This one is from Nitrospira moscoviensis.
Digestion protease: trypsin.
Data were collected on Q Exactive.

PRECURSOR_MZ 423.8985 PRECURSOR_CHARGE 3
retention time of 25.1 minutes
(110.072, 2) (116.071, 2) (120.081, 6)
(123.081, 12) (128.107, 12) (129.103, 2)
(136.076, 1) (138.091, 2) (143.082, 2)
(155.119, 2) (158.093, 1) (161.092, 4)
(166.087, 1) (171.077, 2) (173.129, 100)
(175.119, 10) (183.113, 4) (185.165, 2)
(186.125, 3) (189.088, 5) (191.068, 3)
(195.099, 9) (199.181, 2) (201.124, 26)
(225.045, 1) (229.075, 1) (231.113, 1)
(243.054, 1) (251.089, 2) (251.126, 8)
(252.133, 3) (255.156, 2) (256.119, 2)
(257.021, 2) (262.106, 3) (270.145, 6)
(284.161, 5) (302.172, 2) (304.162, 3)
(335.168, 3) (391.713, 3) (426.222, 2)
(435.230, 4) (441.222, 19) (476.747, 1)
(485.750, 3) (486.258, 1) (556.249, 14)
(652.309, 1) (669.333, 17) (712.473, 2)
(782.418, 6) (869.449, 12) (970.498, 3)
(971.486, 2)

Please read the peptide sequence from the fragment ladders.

Neutral precursor mass: 1268.674 Da, from m/z 423.8985 at charge 3+.

y series, C-terminal residue first, counted from water plus a proton (19.018):
y1 175.119: +156.101 = R
y2 304.162: +129.043 = E
y3 441.222: +137.060 = H
y4 556.249: +115.027 = D
y5 669.333: +113.084 = L/I
y6 782.418: +113.085 = L/I
y7 869.449: +87.031 = S
y8 970.498: +101.049 = T
Subtract the last y ion from the whole peptide (MH+): 299.18 = a gap consistent with L/I + W

These singly charged ions give only part of the sequence: (299.18 Da)TSLLDHER. Any L could be I.

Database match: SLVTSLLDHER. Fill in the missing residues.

SLV accounts for the 299.18 gap (calc. 299.185).
The peptide's calculated mass is 1268.672 Da.

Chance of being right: 0.99
What each peak is: 173.129 (a2+); 201.124 (b2+); 441.222 (y3+); 669.333 (y5+); 556.249 (y4+); 869.449 (y7+); 175.119 (y1+); 782.418 (y6+); 284.161 (internal-TSL-H2O); 189.088 (internal-TS); 183.113 (b2-H2O+); 161.092 (internal-TS-CO); 435.230 (y7++); 970.498 (y8+); 391.713 (y6++); 304.162 (y2+); 485.750 (y8++); 335.168 (y5++); 110.072 (immonium H); 171.077 (internal-TS-H2O); 426.222 (y7-H2O++); 302.172 (internal-TSL); 476.747 (y8-H2O++); 652.309 (y5-NH3+); 158.093 (y1-NH3+)